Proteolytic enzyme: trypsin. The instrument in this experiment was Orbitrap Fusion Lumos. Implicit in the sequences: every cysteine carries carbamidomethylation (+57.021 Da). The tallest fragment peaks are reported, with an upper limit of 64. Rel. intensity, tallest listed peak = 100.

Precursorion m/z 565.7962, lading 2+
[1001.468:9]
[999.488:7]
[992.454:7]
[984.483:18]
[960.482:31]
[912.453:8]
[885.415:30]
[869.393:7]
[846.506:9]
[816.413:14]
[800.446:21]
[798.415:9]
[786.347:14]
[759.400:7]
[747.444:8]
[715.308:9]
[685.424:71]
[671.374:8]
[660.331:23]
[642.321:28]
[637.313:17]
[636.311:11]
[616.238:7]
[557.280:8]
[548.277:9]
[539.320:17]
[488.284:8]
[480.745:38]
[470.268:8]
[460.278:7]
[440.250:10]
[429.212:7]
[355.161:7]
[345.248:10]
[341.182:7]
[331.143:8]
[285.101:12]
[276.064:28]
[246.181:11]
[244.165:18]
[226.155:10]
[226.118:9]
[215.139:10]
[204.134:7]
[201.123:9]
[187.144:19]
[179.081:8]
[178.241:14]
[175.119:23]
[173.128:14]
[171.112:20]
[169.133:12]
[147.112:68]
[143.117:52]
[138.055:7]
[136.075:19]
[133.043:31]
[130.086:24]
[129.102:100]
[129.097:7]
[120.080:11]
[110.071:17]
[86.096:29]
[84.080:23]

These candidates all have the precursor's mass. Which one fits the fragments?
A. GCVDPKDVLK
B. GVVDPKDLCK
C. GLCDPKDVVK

Candidate C. Matched b and y ions per candidate: 2 for A, 2 for B and 13 for C.

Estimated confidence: 0.99
Fragment matches: 147.112 y1+; 246.181 y2+; 345.248 y3+; 460.278 y4+; 685.424 y6+; 800.446 y7+; 960.482 y8+; 480.745 y8++; 171.112 b2+; 331.143 b3+; 786.347 b7+; 885.415 b8+; 984.483 b9+; 129.102 y1-H2O+; 130.086 y1-NH3+; 143.117 a2+; 557.280 precursor-NH3++; 226.155 internal PK; 276.064 internal CD; 341.182 internal DPK; 440.250 internal PKDV; 539.320 internal PKDVV; 84.080 imm(K-NH3); 86.096 imm(L/I); 133.043 imm(C(cam))